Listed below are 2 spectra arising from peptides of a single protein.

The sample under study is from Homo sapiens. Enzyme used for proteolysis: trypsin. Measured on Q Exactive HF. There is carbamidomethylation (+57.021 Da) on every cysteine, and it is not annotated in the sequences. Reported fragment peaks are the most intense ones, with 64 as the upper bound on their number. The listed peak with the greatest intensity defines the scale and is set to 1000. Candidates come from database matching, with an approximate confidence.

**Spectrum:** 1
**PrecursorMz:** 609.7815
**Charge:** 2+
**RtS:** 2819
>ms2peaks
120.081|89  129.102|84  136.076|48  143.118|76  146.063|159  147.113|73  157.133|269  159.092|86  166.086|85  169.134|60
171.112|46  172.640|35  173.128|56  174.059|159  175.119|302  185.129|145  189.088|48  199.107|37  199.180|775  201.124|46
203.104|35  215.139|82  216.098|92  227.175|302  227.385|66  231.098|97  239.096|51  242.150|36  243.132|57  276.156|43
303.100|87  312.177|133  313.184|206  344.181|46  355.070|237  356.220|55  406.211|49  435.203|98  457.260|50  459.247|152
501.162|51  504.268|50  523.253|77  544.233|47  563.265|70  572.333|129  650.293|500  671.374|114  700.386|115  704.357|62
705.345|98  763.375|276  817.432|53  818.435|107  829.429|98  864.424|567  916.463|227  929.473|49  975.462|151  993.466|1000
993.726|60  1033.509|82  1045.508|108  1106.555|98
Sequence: [Acetyl]-MESEQLFHR
Estimated confidence: secure, 99%
Next best: none in contention
Ion assignments: {"120.08": "F immonium", "146.06": "a1", "174.06": "b1", "175.12": "y1", "303.10": "b2", "312.18": "y2", "406.21": "y6-H2O²⁺", "459.25": "y3", "501.16": "b4-H2O", "523.25": "y8²⁺", "572.33": "y4", "700.39": "y5", "829.43": "y6", "916.46": "y7", "1045.51": "y8"}
Probable second peptide in the scan: LLETLSQMER, charge 2, m/z 610.32; its peaks: b2 227.18, b3 356.22, y3 435.20, y5 650.29, y6 763.38, y7 864.42, y8 993.47, y9 1106.56

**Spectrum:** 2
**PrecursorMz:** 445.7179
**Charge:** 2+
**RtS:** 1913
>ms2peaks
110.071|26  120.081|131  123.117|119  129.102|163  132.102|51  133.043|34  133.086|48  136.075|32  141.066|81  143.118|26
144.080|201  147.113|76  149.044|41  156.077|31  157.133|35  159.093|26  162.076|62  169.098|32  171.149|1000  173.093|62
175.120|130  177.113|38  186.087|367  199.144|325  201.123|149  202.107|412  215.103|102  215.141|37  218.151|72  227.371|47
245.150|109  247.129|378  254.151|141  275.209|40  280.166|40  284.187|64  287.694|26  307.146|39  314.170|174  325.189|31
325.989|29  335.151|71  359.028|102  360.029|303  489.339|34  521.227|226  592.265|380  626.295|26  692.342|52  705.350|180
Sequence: ANIAWCR
Estimated confidence: secure, 99%
Next best: none in contention
Ion assignments: {"133.04": "C(cam) immonium", "159.09": "W immonium", "175.12": "y1", "186.09": "b2", "335.15": "y2", "521.23": "y3", "592.27": "y4", "705.35": "y5"}

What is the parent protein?
H(+)/Cl(-) exchange transporter 3 (CLCN3, P51790).

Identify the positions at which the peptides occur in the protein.
MESEQLFHR (1-9), ANIAWCR (410-416).

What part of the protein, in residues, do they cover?
Covered: 16 of 818 residues = 2%.